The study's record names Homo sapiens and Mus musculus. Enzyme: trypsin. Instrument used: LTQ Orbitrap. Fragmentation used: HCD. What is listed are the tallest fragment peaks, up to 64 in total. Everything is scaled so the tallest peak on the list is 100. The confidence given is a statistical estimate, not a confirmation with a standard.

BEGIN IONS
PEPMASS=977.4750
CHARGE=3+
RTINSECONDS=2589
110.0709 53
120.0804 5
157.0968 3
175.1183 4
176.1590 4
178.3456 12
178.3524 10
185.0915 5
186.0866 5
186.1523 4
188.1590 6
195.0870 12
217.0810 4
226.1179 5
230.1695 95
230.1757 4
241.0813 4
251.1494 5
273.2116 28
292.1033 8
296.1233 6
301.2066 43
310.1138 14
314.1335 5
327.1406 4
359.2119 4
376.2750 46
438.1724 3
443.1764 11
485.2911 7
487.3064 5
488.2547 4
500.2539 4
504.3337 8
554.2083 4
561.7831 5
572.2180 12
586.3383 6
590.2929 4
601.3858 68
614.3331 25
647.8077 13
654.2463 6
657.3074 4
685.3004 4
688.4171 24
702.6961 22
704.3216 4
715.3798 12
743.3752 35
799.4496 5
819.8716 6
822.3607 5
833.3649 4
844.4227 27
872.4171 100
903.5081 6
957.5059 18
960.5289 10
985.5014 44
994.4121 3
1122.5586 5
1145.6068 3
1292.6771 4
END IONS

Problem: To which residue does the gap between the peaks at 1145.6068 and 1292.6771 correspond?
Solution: The difference is 147.0703, which corresponds to phenylalanine (F), residue mass 147.0684.

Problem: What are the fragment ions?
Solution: 110.0709 = imm H, 120.0804 = imm F, 157.0968 = int. PS-CO, 185.0915 = int. PS, 186.0866 = int. GQ, 195.0870 = int. HG, 217.0810 = int. SE, 226.1179 = int. PQ, 230.1695 = intact tag, 251.1494 = int. LH, 273.2116 = a1, 296.1233 = int. PSE-H2O, 301.2066 = b1, 310.1138 = int. HGD, 314.1335 = int. PSE, 376.2750 = y1, 438.1724 = int. HGDQ, 443.1764 = int. PSEE, 485.2911 = b3, 487.3064 = y2-NH3, 504.3337 = y2, 561.7831 = b8++, 572.2180 = int. PSEEE, 586.3383 = a4, 590.2929 = b9++, 601.3858 = y3, 614.3331 = b4, 647.8077 = b10++, 685.3004 = int. PSEEEL, 688.4171 = y4, 715.3798 = a5, 743.3752 = b5, 799.4496 = y5-NH3, 819.8716 = b13++, 844.4227 = a6, 872.4171 = b6, 903.5081 = y6, 957.5059 = a7, 960.5289 = y7, 985.5014 = b7, 1122.5586 = b8, 1145.6068 = y9, 1292.6771 = y10

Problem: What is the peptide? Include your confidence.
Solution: (tmt)-APSEEELHGDQTDFGQGSQSPQK(tmt) [99%]

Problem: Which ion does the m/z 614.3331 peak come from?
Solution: The ion b4 gives the peak at m/z 614.3331; it corresponds to the first 4 residues (APSE), charge 1+.